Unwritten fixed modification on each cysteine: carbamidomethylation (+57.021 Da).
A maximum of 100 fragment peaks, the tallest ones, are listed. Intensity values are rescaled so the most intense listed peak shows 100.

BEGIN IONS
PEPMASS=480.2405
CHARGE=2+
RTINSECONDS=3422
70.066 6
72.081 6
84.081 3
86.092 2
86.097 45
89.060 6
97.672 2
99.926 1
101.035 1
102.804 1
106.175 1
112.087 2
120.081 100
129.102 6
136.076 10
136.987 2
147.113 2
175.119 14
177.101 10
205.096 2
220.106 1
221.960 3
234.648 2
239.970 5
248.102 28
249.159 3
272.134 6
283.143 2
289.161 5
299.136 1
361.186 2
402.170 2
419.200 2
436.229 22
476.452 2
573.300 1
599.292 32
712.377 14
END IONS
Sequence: (+43.01)-GFLYFNR, probability 0.99
Chemical formula: C46H62N12O11
Monoisotopic mass: 958.4661 Da
Share of listed intensity explained: 80%
Taxon: Homo sapiens
Residues whose order the peaks leave open: none
Labelled peaks: 86.097 imm. L/I, 101.035 b1+, 112.087 imm. R-NH3, 120.081 imm. F, 136.076 imm. Y, 175.119 y1+, 220.106 a2+, 248.102 b2+, 272.134 y2-NH3+, 289.161 y2+, 361.186 b3+, 419.200 y3-NH3+, 436.229 y3+, 599.292 y4+, 712.377 y5+

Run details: The sample was prepared from Homo sapiens. Protease for the digest: trypsin. Fragmentation method: HCD.